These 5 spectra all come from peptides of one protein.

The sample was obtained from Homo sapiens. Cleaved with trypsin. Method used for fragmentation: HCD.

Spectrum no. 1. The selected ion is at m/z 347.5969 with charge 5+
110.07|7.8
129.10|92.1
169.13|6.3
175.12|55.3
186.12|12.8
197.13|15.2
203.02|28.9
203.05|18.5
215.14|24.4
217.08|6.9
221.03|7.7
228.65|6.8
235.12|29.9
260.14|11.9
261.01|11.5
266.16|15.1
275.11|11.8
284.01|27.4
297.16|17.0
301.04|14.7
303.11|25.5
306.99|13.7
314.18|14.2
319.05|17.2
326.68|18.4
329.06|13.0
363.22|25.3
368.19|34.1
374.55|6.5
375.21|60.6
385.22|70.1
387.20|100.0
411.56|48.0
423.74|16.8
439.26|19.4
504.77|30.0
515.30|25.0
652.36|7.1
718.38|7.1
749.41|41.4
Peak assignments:
175.12,y1 +R
387.20,y3 +PD
515.30,y4 +K
652.36,y5 +H
326.68,y5++
749.41,y6 +P
375.21,y6++
439.26,y7++ +K
504.77,y8++ +M
374.55,y9+++ +L
186.12,b2 +KG
314.18,b3 +Q
385.22,b4 +A
297.16,b3-NH3
368.19,b4-NH3
235.12,internal PH
260.14,internal MK
266.16,internal HK
363.22,internal KPH
110.07,H immonium
Candidate: KGQAVELMKPHKPDR - near certain

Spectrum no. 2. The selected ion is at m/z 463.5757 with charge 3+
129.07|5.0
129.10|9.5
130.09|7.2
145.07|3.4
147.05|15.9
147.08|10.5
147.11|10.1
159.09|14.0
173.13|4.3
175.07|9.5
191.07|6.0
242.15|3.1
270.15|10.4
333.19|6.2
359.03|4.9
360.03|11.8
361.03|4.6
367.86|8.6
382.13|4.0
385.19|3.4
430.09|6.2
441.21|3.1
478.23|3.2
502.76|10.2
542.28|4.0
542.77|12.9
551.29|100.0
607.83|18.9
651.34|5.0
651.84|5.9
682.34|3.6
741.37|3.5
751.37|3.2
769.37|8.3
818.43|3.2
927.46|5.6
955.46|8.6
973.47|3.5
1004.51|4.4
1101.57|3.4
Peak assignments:
147.11,y1 +K
333.19,y2 +W
818.43,y6
1004.51,y7 +W
502.76,y7++
1101.57,y8 +P
551.29,y8++
367.86,y8+++
607.83,y9++ +L
651.34,y10++ +S
175.07,b2 +SS
129.10,y1-H2O
130.09,y1-NH3
542.28,y8-H2O++
542.77,y8-NH3++
270.15,b3-H2O
147.08,a2
682.34,internal PWRQN
769.37,internal PWRQNS
159.09,W immonium
651.84,y10++ isotope
Candidate: SSLPWRQNSWK - near certain

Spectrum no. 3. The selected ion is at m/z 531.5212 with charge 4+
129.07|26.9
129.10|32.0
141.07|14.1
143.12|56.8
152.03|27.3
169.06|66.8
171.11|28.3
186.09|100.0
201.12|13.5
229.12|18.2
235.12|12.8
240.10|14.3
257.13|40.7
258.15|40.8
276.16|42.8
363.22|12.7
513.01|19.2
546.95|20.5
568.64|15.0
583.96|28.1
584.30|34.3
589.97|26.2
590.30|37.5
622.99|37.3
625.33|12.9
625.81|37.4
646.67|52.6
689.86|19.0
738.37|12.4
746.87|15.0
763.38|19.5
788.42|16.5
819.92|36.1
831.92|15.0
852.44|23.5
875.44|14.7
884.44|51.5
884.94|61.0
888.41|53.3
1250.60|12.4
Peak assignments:
276.16,y2 +EK
888.41,y7
625.81,y10++ +PHK
689.86,y11++ +K
763.38,y12++ +M[+15.9949]
819.92,y13++ +L
546.95,y13+++
884.44,y14++ +E
589.97,y14+++
622.99,y15+++ +V
646.67,y16+++ +A
186.09,b2 +GQ
257.13,b3 +A
129.10,y1-H2O
258.15,y2-H2O
852.44,y14-CH4SO++
875.44,y14-H2O++
169.06,b2-NH3
240.10,b3-NH3
143.12,internal AV-CO
171.11,internal AV
201.12,internal VE-CO
229.12,internal VE
235.12,internal PH
363.22,internal KPH
590.30,y14+++ isotope
884.94,y14++ isotope
Candidate: GQAVELM[+15.9949]KPHKPDREDEK - near certain

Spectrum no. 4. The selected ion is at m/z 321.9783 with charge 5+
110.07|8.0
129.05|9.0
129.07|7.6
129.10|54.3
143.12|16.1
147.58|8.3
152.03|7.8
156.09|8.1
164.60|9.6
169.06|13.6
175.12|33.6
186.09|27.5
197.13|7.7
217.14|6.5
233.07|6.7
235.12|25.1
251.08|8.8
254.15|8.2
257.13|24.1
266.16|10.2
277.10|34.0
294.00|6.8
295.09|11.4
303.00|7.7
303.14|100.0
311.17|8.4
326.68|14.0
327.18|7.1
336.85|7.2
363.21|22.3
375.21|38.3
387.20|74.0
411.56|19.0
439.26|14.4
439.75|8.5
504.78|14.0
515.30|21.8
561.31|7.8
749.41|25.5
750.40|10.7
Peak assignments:
175.12,y1 +R
387.20,y3 +PD
515.30,y4 +K
326.68,y5++ +H
749.41,y6 +P
375.21,y6++
439.26,y7++ +K
504.78,y8++ +M
336.85,y8+++
561.31,y9++ +L
186.09,b2 +GQ
257.13,b3 +A
169.06,b2-NH3
235.12,internal PH
363.21,internal KPH
110.07,H immonium
Candidate: GQAVELMKPHKPDR - near certain

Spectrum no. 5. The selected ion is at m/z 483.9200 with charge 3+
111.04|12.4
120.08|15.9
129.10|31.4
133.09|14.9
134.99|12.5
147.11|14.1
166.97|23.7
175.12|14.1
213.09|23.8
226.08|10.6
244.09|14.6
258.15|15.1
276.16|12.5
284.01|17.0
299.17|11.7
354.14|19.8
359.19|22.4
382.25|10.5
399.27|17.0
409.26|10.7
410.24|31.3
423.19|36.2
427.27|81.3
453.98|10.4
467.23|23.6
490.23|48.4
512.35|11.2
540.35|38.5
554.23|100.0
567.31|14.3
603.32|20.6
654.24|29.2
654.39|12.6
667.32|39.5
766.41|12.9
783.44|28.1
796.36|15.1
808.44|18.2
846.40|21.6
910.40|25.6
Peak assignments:
147.11,y1 +K
276.16,y2 +E
423.19,y3 +M[+15.9949]
554.23,y4 +M
667.32,y5 +L
796.36,y6 +E
910.40,y7 +N
427.27,b4
540.35,b5 +I
654.39,b6 +N
783.44,b7 +E
129.10,y1-H2O
258.15,y2-H2O
359.19,y3-CH4SO
490.23,y4-CH4SO
603.32,y5-CH4SO
846.40,y7-CH4SO
409.26,b4-H2O
410.24,b4-NH3
766.41,b7-NH3
399.27,a4
512.35,a5
226.08,internal NE-H2O
244.09,internal NE
299.17,internal ANL
Candidate: KANLINELMM[+15.9949]EK - very likely

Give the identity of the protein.
Protein phosphatase 1E (PPM1E, Q8WY54).

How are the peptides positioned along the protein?
KGQAVELMKPHKPDR (357-371), GQAVELMKPHKPDR (358-371), GQAVELMKPHKPDREDEK (358-375), KANLINELMMEK (599-610), SSLPWRQNSWK (718-728).

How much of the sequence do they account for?
Coverage = 42/755 residues = 6%.